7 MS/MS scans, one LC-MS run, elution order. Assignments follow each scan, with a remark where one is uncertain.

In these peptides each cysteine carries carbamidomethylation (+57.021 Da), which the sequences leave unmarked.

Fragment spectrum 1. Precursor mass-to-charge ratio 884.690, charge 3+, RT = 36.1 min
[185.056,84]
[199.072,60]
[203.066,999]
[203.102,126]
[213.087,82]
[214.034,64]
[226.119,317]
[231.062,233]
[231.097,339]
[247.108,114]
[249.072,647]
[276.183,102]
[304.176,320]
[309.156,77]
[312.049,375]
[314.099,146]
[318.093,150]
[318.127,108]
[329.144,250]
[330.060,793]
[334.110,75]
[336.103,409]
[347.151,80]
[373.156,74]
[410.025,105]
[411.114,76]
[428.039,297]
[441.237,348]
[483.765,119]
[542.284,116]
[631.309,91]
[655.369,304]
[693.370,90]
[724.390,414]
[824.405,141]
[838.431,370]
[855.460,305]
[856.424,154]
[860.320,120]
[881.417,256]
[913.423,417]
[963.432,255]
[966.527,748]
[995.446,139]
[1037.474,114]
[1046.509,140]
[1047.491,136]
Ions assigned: y2 at 249.072, y3 at 336.103, b2 at 304.176, b3 at 441.237, b4 at 542.284, b5 at 655.369, y2-H2O at 231.062, y3-H2O at 318.093, b6-H3PO4 at 724.390, b8-H3PO4 at 838.431, b9-H3PO4 at 966.527, b9-H3PO4++ at 483.765, b17-H3PO4++ at 913.423, a2 at 276.183, int. SD-H2O at 185.056, int. SD at 203.066, int. TE-CO at 203.102, int. TE-H2O at 213.087, int. PQ at 226.119, int. TE at 231.097, int. TES at 318.127, int. PQM[Oxidation] at 373.156
Sequence: RFHTLS[Phospho]GGKPQM[Oxidation]EGADDYTESDD
Conf.: 0.90

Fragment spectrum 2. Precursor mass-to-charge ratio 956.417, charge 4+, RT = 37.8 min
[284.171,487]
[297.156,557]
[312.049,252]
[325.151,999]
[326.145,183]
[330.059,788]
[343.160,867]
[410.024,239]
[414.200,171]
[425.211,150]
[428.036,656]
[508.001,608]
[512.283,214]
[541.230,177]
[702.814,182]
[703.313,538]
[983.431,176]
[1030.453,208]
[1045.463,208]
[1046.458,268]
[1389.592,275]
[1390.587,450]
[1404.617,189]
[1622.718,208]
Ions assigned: y2 at 284.171, y4 at 512.283, y9 at 1046.458, y12 at 1390.587, b3 at 343.160, b4 at 414.200, b3-H2O at 325.151, int. PNN at 326.145, int. PNNV at 425.211
Sequence: ENVAPNNVDNSQINSGSGGTTGSTMTQDNMSSDEVHK
Conf.: 0.60
Close rivals: anything else (0.40)

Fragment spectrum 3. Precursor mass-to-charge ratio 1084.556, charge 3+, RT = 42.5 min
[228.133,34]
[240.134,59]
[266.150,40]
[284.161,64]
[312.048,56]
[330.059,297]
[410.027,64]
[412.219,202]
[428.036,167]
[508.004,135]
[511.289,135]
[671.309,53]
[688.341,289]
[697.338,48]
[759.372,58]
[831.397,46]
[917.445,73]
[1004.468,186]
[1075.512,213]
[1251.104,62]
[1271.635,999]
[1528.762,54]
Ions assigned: y7 at 688.341, y8 at 759.372, y10 at 917.445, y11 at 1004.468, y12 at 1075.512, y14 at 1271.635, y16 at 1528.762, y7-NH3 at 671.309, int. VQ at 228.133, int. AAP at 240.134, int. PSV-H2O at 266.150, int. PSV at 284.161, int. PSVQ at 412.219, int. PSVQV at 511.289
Sequence: KLPSVQVADVEATQQEEKPVASSAAPASSGNR
Conf.: 0.60
Close rivals: anything else (0.40)

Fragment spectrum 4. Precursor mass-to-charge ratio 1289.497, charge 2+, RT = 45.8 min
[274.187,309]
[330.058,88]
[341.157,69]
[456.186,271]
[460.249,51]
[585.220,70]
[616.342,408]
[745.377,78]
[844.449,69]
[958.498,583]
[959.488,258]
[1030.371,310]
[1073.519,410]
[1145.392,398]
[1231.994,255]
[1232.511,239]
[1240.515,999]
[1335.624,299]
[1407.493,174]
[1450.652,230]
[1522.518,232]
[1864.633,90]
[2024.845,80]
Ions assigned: y2 at 274.187, y4 at 460.249, y6 at 616.342, y7 at 745.377, y8 at 844.449, y9 at 958.498, y10 at 1073.519, y12 at 1335.624, y13 at 1450.652, y18 at 2024.845, b3-H3PO4 at 341.157, b4-H3PO4 at 456.186, b5-H3PO4 at 585.220, b9-H3PO4 at 1030.371, b10-H3PO4 at 1145.392, b12-H3PO4 at 1407.493, b13-H3PO4 at 1522.518, p-H3PO4++ at 1240.515
Sequence: S[Phospho]RDDESENDDFDDNVEGVGEVR
Conf.: 0.95

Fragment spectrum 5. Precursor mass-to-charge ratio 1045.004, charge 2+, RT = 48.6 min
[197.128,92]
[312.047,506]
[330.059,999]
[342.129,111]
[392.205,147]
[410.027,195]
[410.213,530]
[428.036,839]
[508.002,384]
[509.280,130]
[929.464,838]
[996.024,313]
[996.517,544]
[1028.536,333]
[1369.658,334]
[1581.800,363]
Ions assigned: b9 at 929.464, b10 at 1028.536, b13 at 1369.658, b15 at 1581.800, y4-H3PO4 at 410.213, y5-H3PO4 at 509.280, p-H3PO4++ at 996.024, int. VP at 197.128, int. PED at 342.129, p-H3PO4++ iso1 at 996.517
Sequence: RGIEGTSLDVPEDIVHS[Phospho]GK
Conf.: 0.90

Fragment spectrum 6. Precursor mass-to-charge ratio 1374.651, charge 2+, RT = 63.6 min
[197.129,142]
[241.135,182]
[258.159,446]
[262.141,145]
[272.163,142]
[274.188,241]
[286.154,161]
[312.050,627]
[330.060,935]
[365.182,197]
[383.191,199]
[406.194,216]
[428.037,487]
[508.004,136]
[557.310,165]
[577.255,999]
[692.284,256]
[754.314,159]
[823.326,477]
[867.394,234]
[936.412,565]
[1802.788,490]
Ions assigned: y2 at 262.141, y4 at 406.194, y6 at 577.255, y7 at 692.284, y8 at 823.326, y9 at 936.412, y18 at 1802.788, b2 at 286.154, a2 at 258.159
Sequence: WVEGLTFIGESASGHQILMDGNSGDK
Conf.: 0.90

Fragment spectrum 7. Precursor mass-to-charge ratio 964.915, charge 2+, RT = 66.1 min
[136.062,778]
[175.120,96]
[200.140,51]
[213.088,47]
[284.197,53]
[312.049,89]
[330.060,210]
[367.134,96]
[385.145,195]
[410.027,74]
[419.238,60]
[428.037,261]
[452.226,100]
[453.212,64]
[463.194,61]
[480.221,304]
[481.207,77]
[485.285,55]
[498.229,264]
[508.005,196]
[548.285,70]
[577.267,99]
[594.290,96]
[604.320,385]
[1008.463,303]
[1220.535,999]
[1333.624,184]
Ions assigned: y1 at 175.120, y3 at 419.238, y5 at 604.320, y9 at 1008.463, y11 at 1220.535, y12 at 1333.624, b4-H3PO4 at 385.145, b5-H3PO4 at 498.229, int. PD at 213.088
Sequence: S[Phospho]SNNLLPDSMADANPFR
Conf.: 0.60
Close rivals: SS[Phospho]NNLLPDSMADANPFR (0.30)

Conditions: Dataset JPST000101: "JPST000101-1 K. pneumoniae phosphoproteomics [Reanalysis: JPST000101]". Source species: Klebsiella pneumoniae. Phosphoproteomics of bacteria using a phosphopeptide enrichment protocol designed to identify over 1000 phosphopeptides from a single bacterial sample, used to define serine/threonine phosphorylation motifs. Proteins were cut into peptides with trypsin. Acquired on TripleTOF 5600.